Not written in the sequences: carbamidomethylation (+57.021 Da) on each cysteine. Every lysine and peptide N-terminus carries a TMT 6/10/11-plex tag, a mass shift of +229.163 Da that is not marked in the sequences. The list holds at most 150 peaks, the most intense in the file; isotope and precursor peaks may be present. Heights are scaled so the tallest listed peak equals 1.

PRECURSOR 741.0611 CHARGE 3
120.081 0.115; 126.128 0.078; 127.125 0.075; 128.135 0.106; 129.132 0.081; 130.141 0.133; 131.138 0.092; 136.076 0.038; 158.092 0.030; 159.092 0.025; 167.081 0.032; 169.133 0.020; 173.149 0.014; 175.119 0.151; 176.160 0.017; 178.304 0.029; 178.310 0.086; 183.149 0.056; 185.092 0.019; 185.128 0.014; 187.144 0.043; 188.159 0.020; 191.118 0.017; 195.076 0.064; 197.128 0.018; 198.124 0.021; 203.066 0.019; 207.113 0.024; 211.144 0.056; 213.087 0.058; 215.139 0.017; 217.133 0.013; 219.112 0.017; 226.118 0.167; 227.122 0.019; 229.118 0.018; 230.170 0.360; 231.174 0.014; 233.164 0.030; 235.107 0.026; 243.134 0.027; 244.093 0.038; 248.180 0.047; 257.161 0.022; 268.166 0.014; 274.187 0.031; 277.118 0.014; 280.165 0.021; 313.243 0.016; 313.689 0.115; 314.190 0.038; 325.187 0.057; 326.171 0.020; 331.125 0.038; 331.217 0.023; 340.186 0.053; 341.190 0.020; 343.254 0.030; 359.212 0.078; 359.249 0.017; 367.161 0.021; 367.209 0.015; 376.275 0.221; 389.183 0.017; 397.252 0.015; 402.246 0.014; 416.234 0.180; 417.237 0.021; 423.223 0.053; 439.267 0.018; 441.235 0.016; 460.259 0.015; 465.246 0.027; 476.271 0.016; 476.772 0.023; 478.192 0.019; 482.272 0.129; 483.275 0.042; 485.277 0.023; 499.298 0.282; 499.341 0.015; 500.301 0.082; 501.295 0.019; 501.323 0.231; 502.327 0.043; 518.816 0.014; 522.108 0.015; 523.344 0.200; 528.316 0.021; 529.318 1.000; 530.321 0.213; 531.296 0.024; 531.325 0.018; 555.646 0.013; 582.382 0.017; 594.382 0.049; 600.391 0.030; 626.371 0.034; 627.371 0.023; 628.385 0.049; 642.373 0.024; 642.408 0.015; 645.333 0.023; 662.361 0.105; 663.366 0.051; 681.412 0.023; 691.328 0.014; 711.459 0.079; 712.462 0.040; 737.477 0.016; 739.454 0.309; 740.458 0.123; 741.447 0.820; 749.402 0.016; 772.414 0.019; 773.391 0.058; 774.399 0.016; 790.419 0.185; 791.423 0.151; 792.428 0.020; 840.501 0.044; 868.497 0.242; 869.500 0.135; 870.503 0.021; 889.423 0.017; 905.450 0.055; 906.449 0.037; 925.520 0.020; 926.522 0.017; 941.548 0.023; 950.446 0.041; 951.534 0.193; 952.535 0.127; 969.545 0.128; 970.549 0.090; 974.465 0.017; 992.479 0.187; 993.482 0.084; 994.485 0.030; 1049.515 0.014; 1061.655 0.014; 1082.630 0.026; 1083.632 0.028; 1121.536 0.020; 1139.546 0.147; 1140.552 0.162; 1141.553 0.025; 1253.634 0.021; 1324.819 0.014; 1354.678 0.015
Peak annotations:
m/z 175.119: y1 +R
m/z 274.187: y2 +V
m/z 402.246: y3 +Q
m/z 499.298: y4 +P
m/z 662.361: y5 +Y
m/z 790.419: y6 +Q
m/z 905.450: y7 +D
m/z 992.479: y8 +S
m/z 1139.546: y9 +F
m/z 359.212: b1 +E
m/z 416.234: b2 +G
m/z 529.318: b3 +L
m/z 626.371: b4 +P
m/z 739.454: b5 +L
m/z 868.497: b6 +E
m/z 969.545: b7 +T
m/z 1082.630: b8 +L
m/z 158.092: y1-NH3
m/z 257.161: y2-NH3
m/z 482.272: y4-NH3
m/z 645.333: y5-NH3
m/z 773.391: y6-NH3
m/z 974.465: y8-H2O
m/z 1121.536: y9-H2O
m/z 951.534: b7-H2O
m/z 331.217: a1
m/z 501.323: a3
m/z 711.459: a5
m/z 840.501: a6
m/z 941.548: a7
m/z 183.149: internal LP-CO
m/z 187.144: internal TL-CO
m/z 197.128: internal TL-H2O
m/z 198.124: internal PQ-CO
m/z 203.066: internal SD
m/z 207.113: internal FS-CO
m/z 211.144: internal LP
m/z 215.139: internal TL
m/z 226.118: internal PQ
m/z 235.107: internal FS
m/z 243.134: internal LE
m/z 244.093: internal DQ
m/z 268.166: internal GLP
m/z 325.187: internal PQV
m/z 331.125: internal SDQ
m/z 340.186: internal PLE
m/z 389.183: internal QYP
m/z 441.235: internal PLET
m/z 478.192: internal FSDQ
m/z 120.081: immonium F
m/z 136.076: immonium Y
m/z 230.170: tag ion
m/z 126.128: reporter
m/z 127.125: reporter
m/z 128.135: reporter
m/z 129.132: reporter
m/z 130.141: reporter
m/z 131.138: reporter
m/z 227.122: internal PQ isotope
m/z 231.174: tag ion isotope
m/z 341.190: internal PLE isotope
m/z 417.237: b2 isotope
m/z 483.275: y4-NH3 isotope
m/z 500.301: y4 isotope
m/z 502.327: a3 isotope
m/z 530.321: b3 isotope
m/z 531.325: b3 2nd isotope
m/z 627.371: b4 isotope
m/z 663.366: y5 isotope
m/z 712.462: a5 isotope
m/z 740.458: b5 isotope
m/z 774.399: y6-NH3 isotope
m/z 791.423: y6 isotope
m/z 792.428: y6 2nd isotope
m/z 869.500: b6 isotope
m/z 870.503: b6 2nd isotope
m/z 906.449: y7 isotope
m/z 952.535: b7-H2O isotope
m/z 970.549: b7 isotope
m/z 993.482: y8 isotope
m/z 994.485: y8 2nd isotope
m/z 1083.632: b8 isotope
m/z 1140.552: y9 isotope
m/z 1141.553: y9 2nd isotope
Candidates, best first:
* EGLPLETLFSDQYPQVR	very strong
Modifications: only the fixed ones
Calculated mass: 2220.1629 Da
Mass error: -0.7 ppm
Explained intensity: 72%
Cleavages seen: 16 of 16
Protein: Lysoplasmalogenase TMEM86B (Tmem86b, Q497J1)
Residues the ladder does not order: none

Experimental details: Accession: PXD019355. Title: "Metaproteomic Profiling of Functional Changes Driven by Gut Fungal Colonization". The biological source of the sample is Mus musculus. Recorded for this sample: material: jejunal tissue. The peptides result from digestion with trypsin. MS/MS on Orbitrap Fusion Lumos, fragmentation by HCD.